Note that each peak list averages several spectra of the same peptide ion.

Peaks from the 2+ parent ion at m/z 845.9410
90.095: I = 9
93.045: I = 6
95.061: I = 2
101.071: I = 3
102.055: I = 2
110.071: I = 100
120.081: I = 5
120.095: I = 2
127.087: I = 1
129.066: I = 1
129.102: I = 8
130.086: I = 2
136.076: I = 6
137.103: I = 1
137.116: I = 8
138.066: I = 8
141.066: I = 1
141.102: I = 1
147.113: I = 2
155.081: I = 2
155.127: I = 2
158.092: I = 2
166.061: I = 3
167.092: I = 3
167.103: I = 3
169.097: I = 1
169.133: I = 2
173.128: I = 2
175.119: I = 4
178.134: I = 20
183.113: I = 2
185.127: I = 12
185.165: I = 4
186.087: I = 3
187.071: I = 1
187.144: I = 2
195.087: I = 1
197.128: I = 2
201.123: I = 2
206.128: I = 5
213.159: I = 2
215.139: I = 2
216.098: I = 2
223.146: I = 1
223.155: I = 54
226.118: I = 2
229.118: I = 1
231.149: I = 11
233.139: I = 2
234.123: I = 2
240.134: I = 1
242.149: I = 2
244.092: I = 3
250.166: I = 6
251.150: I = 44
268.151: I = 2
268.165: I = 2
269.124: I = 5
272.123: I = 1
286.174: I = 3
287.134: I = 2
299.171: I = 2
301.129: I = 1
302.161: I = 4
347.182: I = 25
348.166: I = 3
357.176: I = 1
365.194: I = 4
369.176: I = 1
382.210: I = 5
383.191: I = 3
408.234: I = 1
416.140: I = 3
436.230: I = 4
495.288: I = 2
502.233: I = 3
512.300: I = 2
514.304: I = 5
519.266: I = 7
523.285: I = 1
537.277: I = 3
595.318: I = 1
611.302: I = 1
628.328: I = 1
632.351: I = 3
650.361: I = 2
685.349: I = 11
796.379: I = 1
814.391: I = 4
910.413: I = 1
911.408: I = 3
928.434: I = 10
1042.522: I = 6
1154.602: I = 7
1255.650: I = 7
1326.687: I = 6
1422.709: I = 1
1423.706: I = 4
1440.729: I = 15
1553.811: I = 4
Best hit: HLNATIINEGDINTR(+10) - 99%
Modifications: a heavy SILAC label on R15
Elemental formula: C64[13C]6H117N19[15N]4O25
Backbone bonds with an ion: 12 of 14
Protein match: Phosphate acetyltransferase (pta, P0A9M8)
Species: Escherichia coli
Order not shown by the fragments: D11-N13
Marked peaks: 102.055 is Imm-E | 110.071 is Imm-H | 158.092 is NA-CO internal | 185.127 is y1 | 186.087 is NA internal | 187.071 is EG internal | 187.144 is TI-CO internal | 197.128 is TI-H2O internal | 201.123 is DI-CO internal | 215.139 is TI internal | 216.098 is NT internal | 223.155 is a2 | 229.118 is DI internal | 233.139 is b2-H2O | 244.092 is NE internal | 251.150 is b2 | 268.165 is y2-H2O | 269.124 is NAT-H2O internal | 286.174 is y2 | 287.134 is NAT internal | 299.171 is LNA internal | 347.182 is b3-H2O | 348.166 is b3-NH3 | 357.176 is INE internal | 365.194 is b3 | 382.210 is y3-H2O | 383.191 is y3-NH3 | 408.234 is a4 | 416.140 is NEGD internal | 436.230 is b4 | 495.288 is y4-H2O | 519.266 is b5-H2O | 537.277 is b5 | 611.302 is y5-NH3 | 628.328 is y5 | 632.351 is b6-H2O | 650.361 is b6 | 685.349 is y6 | 796.379 is y7-H2O | 814.391 is y7 | 911.408 is y8-NH3 | 928.434 is y8 | 1154.602 is y10 | 1255.650 is y11 | 1326.687 is y12 | 1422.709 is y13-H2O | 1423.706 is y13-NH3 | 1440.729 is y13 | 1553.811 is y14

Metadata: Origin (species): Escherichia coli. Fragmentation = HCD.